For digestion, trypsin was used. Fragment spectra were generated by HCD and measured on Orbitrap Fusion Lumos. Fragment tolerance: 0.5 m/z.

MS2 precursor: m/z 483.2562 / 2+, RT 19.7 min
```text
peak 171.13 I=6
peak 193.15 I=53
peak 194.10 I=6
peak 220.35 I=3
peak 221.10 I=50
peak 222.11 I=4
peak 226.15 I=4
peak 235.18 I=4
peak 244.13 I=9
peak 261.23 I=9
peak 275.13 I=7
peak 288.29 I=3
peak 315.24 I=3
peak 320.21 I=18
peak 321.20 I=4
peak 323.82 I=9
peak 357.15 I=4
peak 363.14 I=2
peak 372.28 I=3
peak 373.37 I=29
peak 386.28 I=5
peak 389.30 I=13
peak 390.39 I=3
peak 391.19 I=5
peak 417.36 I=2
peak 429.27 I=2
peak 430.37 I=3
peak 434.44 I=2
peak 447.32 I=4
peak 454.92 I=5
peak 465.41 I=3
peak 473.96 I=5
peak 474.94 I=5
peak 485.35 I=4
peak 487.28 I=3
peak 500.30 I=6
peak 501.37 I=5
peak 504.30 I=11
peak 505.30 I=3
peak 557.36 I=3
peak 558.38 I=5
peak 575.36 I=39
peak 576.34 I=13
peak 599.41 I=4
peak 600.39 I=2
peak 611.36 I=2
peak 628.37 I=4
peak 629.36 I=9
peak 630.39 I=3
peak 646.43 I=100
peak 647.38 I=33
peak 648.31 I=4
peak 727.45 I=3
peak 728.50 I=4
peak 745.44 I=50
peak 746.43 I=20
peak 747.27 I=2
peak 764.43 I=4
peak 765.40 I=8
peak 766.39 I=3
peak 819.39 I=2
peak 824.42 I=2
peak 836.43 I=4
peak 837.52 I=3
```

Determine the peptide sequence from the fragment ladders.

Precursor neutral mass is 964.498 Da (m/z 483.2562, charge state 2+).

The y ions, taken from the C-terminus, build up from water plus a proton (19.018):
y2 261.23: +242.21 = perhaps E + L/I, or K/Q + N (order unknown)
y3 389.30: +128.07 = K/Q
y4 504.30: +115.00 = D
y5 575.36: +71.06 = A
y6 646.43: +71.07 = A
y7 745.44: +99.01 = V
Remaining mass between the last y ion and MH+: 220.07 = perhaps G + Y (order unknown)

b ladder (N-terminus first), start = proton (1.007):
b2 221.10: +220.09 = perhaps G + Y (order unknown)
b3 320.21: +99.11 = V
b4 391.19: +70.98 = A
b? 819.39: +428.20 = a gap (residues unknown)
From the final b ion to the whole peptide (MH+ minus water): 128.10 = K/Q

Joining the ladders at b 819.39 and y 261.23: 114.11 = N

What the steps support is <gap 220.09>VAAD(K/Q)N(K/Q); they leave the rest open.

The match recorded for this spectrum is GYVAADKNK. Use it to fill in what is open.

GY weighs 220.085, for the gap of 220.09.
Total: 964.498 Da calculated, 964.498 Da from the precursor.

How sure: 99%
Annotation:
y6 646.43
a2 193.15
b2 221.10
y7 745.44
y5 575.36
y6 isotope 647.38
y7^2 or b4-18 373.37
y7 isotope 746.43
b3 320.21
y5 isotope 576.34
y3 389.30
y4 504.30
y2 261.23
y6-17 629.36
y2-17 244.13
y6^2 323.82
b4 391.19
y6-18 628.37
y6-17 isotope 630.39
y5-18 557.36
y3 isotope 390.39
y7-18 727.45
y4 isotope 505.30
y3-17 372.28
y4-17 487.28
b8 819.39